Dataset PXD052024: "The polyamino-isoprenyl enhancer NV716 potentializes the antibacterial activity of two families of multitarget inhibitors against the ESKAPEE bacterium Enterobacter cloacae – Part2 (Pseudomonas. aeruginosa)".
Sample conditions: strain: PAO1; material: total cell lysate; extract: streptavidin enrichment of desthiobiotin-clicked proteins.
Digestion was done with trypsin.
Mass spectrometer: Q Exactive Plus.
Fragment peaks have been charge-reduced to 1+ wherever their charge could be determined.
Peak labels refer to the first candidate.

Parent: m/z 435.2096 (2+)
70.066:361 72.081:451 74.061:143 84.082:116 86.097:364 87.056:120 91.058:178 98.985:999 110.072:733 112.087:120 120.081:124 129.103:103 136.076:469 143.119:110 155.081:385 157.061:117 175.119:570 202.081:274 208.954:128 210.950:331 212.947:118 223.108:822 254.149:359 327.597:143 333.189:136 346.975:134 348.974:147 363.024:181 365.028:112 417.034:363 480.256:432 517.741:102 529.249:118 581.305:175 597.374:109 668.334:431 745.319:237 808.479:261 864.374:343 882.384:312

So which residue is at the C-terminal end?
R, arginine.

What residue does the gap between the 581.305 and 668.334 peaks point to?
The spacing of 87.029 matches serine (S), whose residue mass is 87.032.

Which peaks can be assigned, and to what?
175.119 is y1+; 333.189 is y3+; 480.256 is y4+; 581.305 is y5+; 668.334 is y6+; 202.081 is b2+; 74.061 is T immonium; 87.056 is N immonium; 112.087 is R-NH3 immonium; 120.081 is F immonium

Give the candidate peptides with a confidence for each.
SNSTFTGR, probability 99%

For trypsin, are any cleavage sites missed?
No missed sites.

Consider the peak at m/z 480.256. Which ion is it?
Assignment for m/z 480.256: y4+, i.e. the last 4 residues (FTGR), charge 1+.